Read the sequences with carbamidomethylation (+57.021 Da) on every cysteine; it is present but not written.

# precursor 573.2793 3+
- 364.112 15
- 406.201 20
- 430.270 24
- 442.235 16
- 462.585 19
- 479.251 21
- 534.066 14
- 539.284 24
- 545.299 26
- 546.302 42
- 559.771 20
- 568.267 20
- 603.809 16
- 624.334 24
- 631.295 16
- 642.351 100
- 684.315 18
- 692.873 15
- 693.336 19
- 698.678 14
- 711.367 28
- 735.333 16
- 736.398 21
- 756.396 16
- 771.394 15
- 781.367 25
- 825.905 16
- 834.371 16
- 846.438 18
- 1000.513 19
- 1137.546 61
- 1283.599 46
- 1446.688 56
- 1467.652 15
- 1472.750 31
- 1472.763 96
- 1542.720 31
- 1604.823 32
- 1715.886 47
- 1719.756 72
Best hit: ASIYFHDQNPDAALR [0.99]
Modifications: none
Calculated monoisotopic mass: 1716.8220 Da
Explained intensity: 26%
Protein: Coatomer subunit epsilon (Cope, O89079)
Precursor neutral mass: 1716.816 Da
What each peak is: 642.351 is y6; 1283.599 is y11; 1542.720 is y13-NH3; 545.299 is y5; 430.270 is y4; 624.334 is y6-H2O; 559.771 is y10-H2O++; 834.371 is b7; 756.396 is y7

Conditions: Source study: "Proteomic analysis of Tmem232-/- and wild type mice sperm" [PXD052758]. The origin of the sample is Mus musculus. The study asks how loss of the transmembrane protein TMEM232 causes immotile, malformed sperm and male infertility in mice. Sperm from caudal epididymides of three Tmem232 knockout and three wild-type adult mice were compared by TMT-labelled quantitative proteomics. Digested with trypsin. Instrument = timsTOF Pro. Fragment peaks have been charge-reduced to 1+ wherever their charge could be determined.